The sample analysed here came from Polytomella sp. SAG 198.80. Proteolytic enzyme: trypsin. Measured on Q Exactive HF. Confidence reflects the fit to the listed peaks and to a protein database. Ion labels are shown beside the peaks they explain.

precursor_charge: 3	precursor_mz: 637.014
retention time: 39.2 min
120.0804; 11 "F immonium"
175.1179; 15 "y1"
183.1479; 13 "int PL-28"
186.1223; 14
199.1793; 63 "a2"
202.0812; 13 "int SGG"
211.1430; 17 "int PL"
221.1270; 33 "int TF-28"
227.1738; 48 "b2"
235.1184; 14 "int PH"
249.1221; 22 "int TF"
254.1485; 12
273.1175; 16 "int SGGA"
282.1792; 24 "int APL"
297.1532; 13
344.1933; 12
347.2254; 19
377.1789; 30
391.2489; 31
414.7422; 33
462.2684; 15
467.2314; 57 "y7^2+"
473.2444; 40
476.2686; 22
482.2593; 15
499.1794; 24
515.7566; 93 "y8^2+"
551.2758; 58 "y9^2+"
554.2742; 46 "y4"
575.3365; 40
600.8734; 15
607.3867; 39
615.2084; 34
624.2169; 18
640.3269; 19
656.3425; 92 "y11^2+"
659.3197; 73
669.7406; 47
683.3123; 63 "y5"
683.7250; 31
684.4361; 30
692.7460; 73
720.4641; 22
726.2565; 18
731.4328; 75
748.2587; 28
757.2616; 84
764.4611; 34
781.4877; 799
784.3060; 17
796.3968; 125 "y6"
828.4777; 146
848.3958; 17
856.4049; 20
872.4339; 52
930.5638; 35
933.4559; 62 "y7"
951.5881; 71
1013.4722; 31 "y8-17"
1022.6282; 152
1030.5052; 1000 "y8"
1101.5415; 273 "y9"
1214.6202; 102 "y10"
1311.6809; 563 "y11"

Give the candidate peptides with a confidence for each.
IIVSGGAPLAPHIETFMR, very high, 99%

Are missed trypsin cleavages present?
Missed cleavages: none.

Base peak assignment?
The m/z 1030.5052 peak is y8, meaning the last 8 residues (PHIETFMR), charge 1+.

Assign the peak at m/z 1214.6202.
The peak at m/z 1214.6202 is the ion y10, which here means the last 10 residues (LAPHIETFMR), charge 1+.

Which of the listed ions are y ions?
y1, y4, y5, y6, y7, y8, y9, y10 and y11.